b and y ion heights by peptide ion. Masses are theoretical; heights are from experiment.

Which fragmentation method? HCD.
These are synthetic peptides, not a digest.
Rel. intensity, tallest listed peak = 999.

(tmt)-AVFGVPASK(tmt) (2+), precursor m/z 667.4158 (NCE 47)
<pre>
- {301.207, 999} b1
- {376.276, 160} y1
- {400.276, 519} b2
- {463.308, 200} y2
- {534.345, 90} y3
- {547.344, 310} b3
- {604.366, 519} b4
- {631.398, 460} y4
- {703.434, 80} b5
- {730.466, 20} y5
- {787.488, 30} y6
- {934.556, 10} y7
</pre>

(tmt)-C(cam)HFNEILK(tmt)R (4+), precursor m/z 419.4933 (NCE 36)
<pre>
- {175.119, 631} y1
- {264.134, 263} b2(2+)
- {266.692, 26} y2(2+)
- {323.234, 158} y3(2+)
- {337.668, 53} b3(2+)
- {379.776, 315} y4(2+)
- {390.201, 762} b1
- {394.689, 184} b4(2+)
- {429.257, 26} y8(3+)
- {444.297, 342} y5(2+)
- {459.210, 158} b5(2+)
- {501.319, 999} y6(2+)
- {527.260, 789} b2
- {574.853, 526} y7(2+)
- {643.383, 105} y8(2+)
- {674.328, 26} b3
</pre>

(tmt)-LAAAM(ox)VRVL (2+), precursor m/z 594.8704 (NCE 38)
<pre>
- {132.102, 46} y1
- {231.170, 276} y2
- {343.254, 746} b1
- {352.710, 57} y6(2+)
- {387.271, 103} y3
- {414.291, 436} b2
- {479.789, 356} b7(2+)
- {485.328, 517} b3
- {486.340, 287} y4
- {529.323, 138} b8(2+)
- {556.366, 999} b4
- {703.401, 425} b5
- {704.412, 161} y6
- {775.449, 80} y7
- {802.469, 92} b6
- {846.487, 230} y8
</pre>

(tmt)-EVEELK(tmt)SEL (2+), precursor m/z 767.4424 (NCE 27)
<pre>
- {359.213, 420} b1
- {458.281, 210} b2
- {587.324, 170} b3
- {593.858, 490} b6(2+)
- {637.374, 290} b7(2+)
- {701.895, 999} b8(2+)
- {705.434, 170} y4
- {716.366, 220} b4
- {818.518, 250} y5
- {829.450, 170} b5
- {947.561, 140} y6
- {1076.604, 120} y7
- {1175.672, 150} y8
</pre>

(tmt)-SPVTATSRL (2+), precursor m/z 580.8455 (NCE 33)
<pre>
- {132.102, 30} y1
- {288.203, 30} y2
- {317.202, 999} b1
- {375.235, 20} y3
- {414.255, 20} b2
- {422.748, 60} y8(2+)
- {476.283, 40} y4
- {513.323, 170} b3
- {515.298, 629} b8(2+)
- {547.320, 50} y5
- {614.371, 190} b4
- {648.367, 100} y6
- {685.408, 260} b5
- {747.436, 30} y7
- {786.456, 180} b6
- {844.489, 949} y8
- {873.488, 100} b7
</pre>

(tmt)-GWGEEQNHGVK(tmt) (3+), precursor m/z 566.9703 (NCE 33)
<pre>
- {287.192, 29} b1
- {335.216, 411} y4(2+)
- {376.276, 323} y1
- {392.237, 88} y5(2+)
- {456.267, 29} y6(2+)
- {473.271, 59} b2
- {475.344, 235} y2
- {520.788, 59} y7(2+)
- {530.292, 59} b3
- {532.366, 999} y3
- {584.273, 147} b8(2+)
- {612.783, 176} b9(2+)
- {659.335, 235} b4
- {662.318, 59} b10(2+)
- {669.424, 147} y4
- {783.467, 59} y5
- {788.378, 176} b5
- {916.436, 118} b6
- {1030.479, 235} b7
</pre>

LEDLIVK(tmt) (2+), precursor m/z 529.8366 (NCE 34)
<pre>
- {243.134, 200} b2
- {358.161, 659} b3
- {376.276, 569} y1
- {471.245, 170} b4
- {475.344, 999} y2
- {588.428, 509} y3
- {701.512, 100} y4
- {816.539, 260} y5
- {945.582, 30} y6
</pre>